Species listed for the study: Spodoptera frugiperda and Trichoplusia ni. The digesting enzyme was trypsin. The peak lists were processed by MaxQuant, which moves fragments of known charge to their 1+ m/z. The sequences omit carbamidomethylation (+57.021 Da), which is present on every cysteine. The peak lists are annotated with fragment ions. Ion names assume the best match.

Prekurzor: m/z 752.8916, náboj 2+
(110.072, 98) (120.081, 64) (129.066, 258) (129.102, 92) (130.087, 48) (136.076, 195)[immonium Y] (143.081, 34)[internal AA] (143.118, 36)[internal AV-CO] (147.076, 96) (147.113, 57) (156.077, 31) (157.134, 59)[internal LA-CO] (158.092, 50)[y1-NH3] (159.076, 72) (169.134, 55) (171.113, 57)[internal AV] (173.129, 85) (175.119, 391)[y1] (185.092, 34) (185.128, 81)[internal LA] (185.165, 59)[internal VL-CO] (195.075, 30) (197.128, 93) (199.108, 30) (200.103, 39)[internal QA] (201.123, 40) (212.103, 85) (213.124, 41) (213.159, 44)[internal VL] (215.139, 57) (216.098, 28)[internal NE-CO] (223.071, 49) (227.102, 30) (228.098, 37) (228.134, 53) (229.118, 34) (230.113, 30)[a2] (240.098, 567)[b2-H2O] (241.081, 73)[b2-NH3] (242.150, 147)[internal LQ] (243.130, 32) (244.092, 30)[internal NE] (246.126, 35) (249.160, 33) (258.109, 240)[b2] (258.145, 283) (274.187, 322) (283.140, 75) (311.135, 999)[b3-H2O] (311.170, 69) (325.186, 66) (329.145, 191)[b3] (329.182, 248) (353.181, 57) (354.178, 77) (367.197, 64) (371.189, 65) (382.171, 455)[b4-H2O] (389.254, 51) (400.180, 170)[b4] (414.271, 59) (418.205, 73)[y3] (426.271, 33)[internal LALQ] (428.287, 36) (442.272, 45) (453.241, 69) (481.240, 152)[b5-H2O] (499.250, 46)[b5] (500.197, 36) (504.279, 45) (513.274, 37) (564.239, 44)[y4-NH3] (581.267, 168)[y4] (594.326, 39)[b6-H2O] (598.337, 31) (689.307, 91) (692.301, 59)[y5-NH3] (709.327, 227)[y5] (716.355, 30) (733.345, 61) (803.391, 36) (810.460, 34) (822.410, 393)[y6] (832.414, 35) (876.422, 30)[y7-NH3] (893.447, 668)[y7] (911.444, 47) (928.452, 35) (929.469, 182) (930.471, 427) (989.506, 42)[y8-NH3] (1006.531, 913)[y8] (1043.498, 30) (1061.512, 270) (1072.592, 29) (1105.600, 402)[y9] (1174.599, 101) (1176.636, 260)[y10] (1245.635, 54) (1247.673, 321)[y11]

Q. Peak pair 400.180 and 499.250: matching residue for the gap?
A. Delta = 99.070; match: valine (V) (residue mass 99.068).

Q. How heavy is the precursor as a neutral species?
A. In daltons, 1503.769, from (m/z − 1.00728) × 2.

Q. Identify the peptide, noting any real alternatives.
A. EQAAVLALQYNER
Chance of being right: 99%

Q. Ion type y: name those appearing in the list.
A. y1, y3, y4, y5, y6, y7, y8, y9, y10 and y11.

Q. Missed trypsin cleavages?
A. None.

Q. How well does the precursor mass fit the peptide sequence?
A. Calculation gives m/z 752.8914, hence an error of +0.3 ppm.